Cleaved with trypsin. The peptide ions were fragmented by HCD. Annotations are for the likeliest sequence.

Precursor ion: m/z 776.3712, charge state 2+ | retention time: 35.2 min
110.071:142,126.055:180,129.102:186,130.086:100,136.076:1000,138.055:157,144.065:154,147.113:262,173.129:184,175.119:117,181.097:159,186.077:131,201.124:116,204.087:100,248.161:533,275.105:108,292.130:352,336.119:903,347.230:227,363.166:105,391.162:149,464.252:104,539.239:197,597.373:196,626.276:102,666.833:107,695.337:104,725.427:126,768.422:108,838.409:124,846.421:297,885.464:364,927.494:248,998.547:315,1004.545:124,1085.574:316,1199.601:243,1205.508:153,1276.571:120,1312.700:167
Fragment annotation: imm H = 110.071, y1-H2O = 129.102, y1-NH3 = 130.086, imm Y = 136.076, y1 = 147.113, int(SI-CO) = 173.129, int(SI) = 201.124, y2 = 248.161, b3 = 336.119, y3 = 347.230, int(IC[+57.0215]QH) = 539.239, y5 = 597.373, y6 = 725.427, y7 = 885.464, y8 = 998.547, y9 = 1085.574, y10-NH3 = 1199.601, b10 = 1205.508
First choice: YGDMSIC[+57.0215]QHLVTK (confident, 99%)
PTMs: carbamidomethylation on C7 | Formula: C66H106N18O21S2 | Monoisotopic mass: 1550.7221 Da | Mass error: +3.7 ppm | Matched intensity: 63% | Bond coverage: 9 of 12 | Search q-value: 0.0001 | Residues the ladder does not order: Y1-D3, H9-L10